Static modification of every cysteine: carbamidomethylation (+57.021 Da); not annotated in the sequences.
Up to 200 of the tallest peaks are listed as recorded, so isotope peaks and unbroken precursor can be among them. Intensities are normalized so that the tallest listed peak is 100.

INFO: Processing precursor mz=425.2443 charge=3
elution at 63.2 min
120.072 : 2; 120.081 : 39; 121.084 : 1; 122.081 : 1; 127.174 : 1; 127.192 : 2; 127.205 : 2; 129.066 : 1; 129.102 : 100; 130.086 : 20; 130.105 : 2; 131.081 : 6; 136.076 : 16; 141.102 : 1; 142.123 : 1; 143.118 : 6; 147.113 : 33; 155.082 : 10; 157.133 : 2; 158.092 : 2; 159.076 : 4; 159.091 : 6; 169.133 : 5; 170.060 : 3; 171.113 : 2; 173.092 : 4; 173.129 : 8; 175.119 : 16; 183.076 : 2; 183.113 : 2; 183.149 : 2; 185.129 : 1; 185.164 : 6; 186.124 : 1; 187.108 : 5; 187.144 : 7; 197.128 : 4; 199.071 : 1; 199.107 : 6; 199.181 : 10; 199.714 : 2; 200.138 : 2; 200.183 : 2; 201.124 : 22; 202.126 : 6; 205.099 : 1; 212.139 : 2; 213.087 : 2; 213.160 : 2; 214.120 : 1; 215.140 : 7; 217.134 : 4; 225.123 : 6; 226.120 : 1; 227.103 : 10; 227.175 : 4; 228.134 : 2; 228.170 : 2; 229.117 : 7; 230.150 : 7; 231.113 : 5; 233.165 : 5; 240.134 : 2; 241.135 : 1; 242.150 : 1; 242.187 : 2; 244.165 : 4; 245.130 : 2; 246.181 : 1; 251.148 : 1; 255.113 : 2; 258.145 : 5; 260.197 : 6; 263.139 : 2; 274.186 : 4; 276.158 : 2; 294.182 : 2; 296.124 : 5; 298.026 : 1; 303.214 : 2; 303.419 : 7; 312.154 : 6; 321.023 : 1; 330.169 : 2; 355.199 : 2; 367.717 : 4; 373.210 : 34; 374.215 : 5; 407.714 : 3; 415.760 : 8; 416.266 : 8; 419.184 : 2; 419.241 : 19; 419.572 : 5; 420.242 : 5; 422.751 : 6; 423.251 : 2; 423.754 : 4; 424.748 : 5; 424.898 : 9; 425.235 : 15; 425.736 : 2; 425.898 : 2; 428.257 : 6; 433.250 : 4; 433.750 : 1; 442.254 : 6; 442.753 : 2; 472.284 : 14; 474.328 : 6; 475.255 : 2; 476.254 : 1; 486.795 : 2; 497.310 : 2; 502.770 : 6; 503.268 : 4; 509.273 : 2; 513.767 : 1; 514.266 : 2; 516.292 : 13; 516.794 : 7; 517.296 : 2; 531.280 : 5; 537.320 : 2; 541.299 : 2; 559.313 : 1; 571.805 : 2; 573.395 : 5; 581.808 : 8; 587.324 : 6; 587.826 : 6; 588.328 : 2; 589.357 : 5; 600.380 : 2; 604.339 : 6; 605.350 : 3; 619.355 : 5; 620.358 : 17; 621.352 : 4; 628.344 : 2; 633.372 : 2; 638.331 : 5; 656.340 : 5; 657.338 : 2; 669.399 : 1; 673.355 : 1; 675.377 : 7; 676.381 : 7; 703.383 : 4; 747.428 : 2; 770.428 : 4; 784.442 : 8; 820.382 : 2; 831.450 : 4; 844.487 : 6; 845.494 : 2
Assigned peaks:
y1 147.113
y2 276.158
y3 373.210
y3++ 187.108
y4 472.284
y5 600.380
y6 747.428
y7 844.487
y7++ 422.751
y8++ 486.795
y9++ 537.320
y1-H2O 129.102
y1-NH3 130.086
y2-H2O 258.145
y3-H2O 355.199
b2-H2O 183.076
b5-H2O 509.273
b6-H2O 656.340
b7-H2O 784.442
b8-H2O++ 442.254
a2 173.092
precursor-H2O+++ 419.241
Imm-F 120.081
Imm-F isotope 121.084
y1-H2O isotope 130.105
y3 isotope 374.215
precursor-H2O+++ isotope 419.572
y7++ isotope 423.251
b8-H2O++ isotope 442.753
y7 isotope 845.494
Possible peptides: {"EATKPFKVPEK": "secure, 99%"}
Modifications: none | Molecular formula: C59H96N14O17 | Explained intensity: 39% | Observed mass: 1272.711 Da | Order not shown by the fragments: E1-A2
Apparently also in the isolation window: LTGPHLCPGPVK [z=3] - b2 215.140, y2 246.181, y5 497.310, b6 619.355, y6 657.338, y7 770.428

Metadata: The protein sample was treated with trypsin for digestion. Peptides were fragmented with HCD.